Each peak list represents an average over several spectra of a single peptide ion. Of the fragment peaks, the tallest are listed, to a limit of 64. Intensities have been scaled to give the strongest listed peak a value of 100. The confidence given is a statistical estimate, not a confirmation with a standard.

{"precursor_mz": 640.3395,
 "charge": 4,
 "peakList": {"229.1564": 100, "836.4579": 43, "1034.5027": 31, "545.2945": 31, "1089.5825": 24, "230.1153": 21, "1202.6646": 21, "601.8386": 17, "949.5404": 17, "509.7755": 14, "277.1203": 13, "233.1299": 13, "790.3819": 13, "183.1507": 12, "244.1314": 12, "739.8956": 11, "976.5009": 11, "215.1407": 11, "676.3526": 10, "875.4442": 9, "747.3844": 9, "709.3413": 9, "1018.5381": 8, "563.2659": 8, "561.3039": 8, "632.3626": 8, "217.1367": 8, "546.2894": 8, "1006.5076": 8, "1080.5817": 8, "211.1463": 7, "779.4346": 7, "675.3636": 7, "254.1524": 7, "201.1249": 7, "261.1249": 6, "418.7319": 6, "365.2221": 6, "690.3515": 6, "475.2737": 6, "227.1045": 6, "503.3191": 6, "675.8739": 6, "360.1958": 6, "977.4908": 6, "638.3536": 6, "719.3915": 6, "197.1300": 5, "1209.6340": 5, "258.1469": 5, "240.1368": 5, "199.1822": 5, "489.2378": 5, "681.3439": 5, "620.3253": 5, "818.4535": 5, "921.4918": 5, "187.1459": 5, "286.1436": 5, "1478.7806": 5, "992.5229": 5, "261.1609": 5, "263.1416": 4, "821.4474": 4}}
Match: PYLRPLYDALFEMLGFEKVEK
Posterior probability: 99%
Next best: n/a
Formula: C122H184N26O32S
Calculated mass: 2557.3291 Da
Cleavages seen: 11 of 20
From protein: PhoH-like protein (ybeZ, P0A9K3)
Location: 194-214
Protein's organism: Escherichia coli
Order not fixed by the main ion series: P1-Y2, L3-D8, K18-K21
Annotation:
836.46: y(7)
545.29: b(9)²⁺
1089.58: b(9)
1202.66: b(10)
601.84: b(10)²⁺
949.54: y(8)
509.78: b(8)²⁺
277.12: internal FE
233.13: a(2)
183.15: internal PL-CO
739.90: b(12)²⁺
1018.54: b(8)
632.36: y(5)
1006.51: y(17)-NH3²⁺
1080.58: y(9)
211.15: internal PL
779.43: y(6)
675.36: b(11)²⁺
261.12: b(2)
418.73: y(7)²⁺
475.27: y(8)²⁺
503.32: y(4)
675.87: b(11)²⁺ M+1
1209.63: y(10)
258.15: y(2)-H2O
489.24: internal PLYD
818.45: y(7)-H2O
1478.78: b(12)
261.16: internal LF

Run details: Origin (species): Escherichia coli. Ion dissociation was performed by HCD.